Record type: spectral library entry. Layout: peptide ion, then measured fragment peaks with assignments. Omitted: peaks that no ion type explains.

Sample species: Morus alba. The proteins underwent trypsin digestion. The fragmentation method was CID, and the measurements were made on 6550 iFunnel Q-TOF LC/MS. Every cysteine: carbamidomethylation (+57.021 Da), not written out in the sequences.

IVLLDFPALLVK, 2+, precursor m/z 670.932
BEGIN PEAKS
70.065, 134 [Imm-P]
72.080, 61 [Imm-V]
84.080, 123 [Imm-K-17]
86.096, 1000 [Imm-L/I]
120.081, 51 [Imm-F]
147.112, 57 [y1]
185.162, 779 [a2]
213.159, 733 [b2]
326.243, 176 [b3]
359.263, 166 [y3]
439.327, 269 [b4]
472.355, 149 [y4]
554.344, 91 [b5]
787.495, 98 [y7]
902.542, 316 [y8]
1015.622, 171 [y9]
1128.691, 319 [y10]
1227.790, 75 [y11]
END PEAKS
Match probability: 99%

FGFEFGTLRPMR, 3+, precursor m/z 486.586
BEGIN PEAKS
70.064, 53 [Imm-P]
120.080, 1000 [Imm-F]
177.101, 171 [a2]
336.708, 47 [y5^2]
352.161, 84 [b3]
387.222, 32 [y6^2]
403.212, 40 [y3]
415.742, 31 [y7^2]
489.269, 207 [y8^2]
542.281, 14 [y4-17]
553.791, 347 [y9^2]
627.333, 261 [y10^2]
646.833, 39 [y11-18^2]
655.838, 568 [y11^2]
END PEAKS
Match probability: 99%

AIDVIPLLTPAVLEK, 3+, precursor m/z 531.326
BEGIN PEAKS
70.064, 75 [Imm-P]
74.059, 135 [y1^2]
86.096, 1000 [Imm-L/I]
129.100, 53 [y1-18]
130.065, 51 [y2-17^2]
157.134, 678 [a2]
169.097, 38 [int PA]
171.112, 45 [int AV]
185.128, 260 [b2]
215.101, 132 [int DV]
229.115, 49 [int ID]
300.153, 104 [b3]
324.223, 37 [int IPL]
328.185, 193 [int IDV]
328.707, 217 [y6^2]
371.227, 39 [y3-18]
379.221, 45 [y7^2]
389.235, 89 [y3]
399.216, 215 [b4]
423.293, 38 [int VIPL]
425.271, 34 [int PLLT]
488.296, 95 [y4]
494.289, 34 [b5-18]
512.303, 126 [b5]
540.836, 324 [y10^2]
588.870, 25 [y11-17^2]
609.362, 28 [b6]
656.391, 425 [y6]
695.417, 30 [y13-18^2]
695.904, 55 [y13-17^2]
722.433, 101 [b7]
752.442, 55 [y14-17^2]
757.435, 199 [y7]
852.501, 53 [y8-18]
870.538, 79 [y8]
1080.639, 59 [y10]
END PEAKS
Match probability: 99%